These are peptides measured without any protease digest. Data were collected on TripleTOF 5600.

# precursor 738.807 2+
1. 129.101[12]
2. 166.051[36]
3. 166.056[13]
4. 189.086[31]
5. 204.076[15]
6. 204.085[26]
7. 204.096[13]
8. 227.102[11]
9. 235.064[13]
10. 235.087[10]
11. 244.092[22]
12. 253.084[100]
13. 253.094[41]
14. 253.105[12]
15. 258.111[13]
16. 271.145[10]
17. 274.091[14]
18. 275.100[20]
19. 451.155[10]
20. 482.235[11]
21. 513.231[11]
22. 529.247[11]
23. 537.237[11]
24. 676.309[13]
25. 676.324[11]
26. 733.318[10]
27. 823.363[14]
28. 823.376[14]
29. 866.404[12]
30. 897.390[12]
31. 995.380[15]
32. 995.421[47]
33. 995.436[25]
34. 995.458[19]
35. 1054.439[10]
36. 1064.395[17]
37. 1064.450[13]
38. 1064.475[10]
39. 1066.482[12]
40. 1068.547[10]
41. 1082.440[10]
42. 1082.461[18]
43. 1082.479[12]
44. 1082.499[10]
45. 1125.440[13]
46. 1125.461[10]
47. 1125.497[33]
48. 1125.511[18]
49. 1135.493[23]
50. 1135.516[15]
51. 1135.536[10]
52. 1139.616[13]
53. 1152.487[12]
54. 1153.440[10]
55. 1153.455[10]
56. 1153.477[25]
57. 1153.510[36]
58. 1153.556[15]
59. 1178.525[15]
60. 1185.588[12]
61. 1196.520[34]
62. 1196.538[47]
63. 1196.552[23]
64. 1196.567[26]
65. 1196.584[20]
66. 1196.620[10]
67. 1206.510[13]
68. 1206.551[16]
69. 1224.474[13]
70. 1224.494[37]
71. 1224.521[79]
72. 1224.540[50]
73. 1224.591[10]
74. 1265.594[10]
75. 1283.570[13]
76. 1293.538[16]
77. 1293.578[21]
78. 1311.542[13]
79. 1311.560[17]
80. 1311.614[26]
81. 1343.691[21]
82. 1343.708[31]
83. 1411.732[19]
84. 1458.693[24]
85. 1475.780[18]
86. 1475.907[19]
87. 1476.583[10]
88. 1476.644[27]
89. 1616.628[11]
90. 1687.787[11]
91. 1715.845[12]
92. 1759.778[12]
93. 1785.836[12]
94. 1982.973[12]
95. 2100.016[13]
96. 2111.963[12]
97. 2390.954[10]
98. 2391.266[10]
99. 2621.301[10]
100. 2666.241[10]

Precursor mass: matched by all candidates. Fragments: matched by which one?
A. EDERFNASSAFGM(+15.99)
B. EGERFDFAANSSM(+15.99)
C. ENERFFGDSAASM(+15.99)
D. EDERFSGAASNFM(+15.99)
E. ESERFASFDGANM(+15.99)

ENERFFGDSAASM(+15.99), choice C.

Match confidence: 99%
Peak annotations: 166.051 = y1 | 189.086 = y2-CH4SO | 244.092 = b2 | 253.084 = y2 | 529.247 = b4 | 676.309 = b5 | 823.376 = b6 | 995.421 = b8 | 1064.450 = b9-H2O | 1082.461 = b9 | 1125.497 = a10 | 1135.493 = b10-H2O | 1153.477 = b10 | 1196.538 = a11 | 1206.510 = b11-H2O | 1224.521 = b11 | 1283.570 = a12 | 1293.538 = b12-H2O | 1311.560 = b12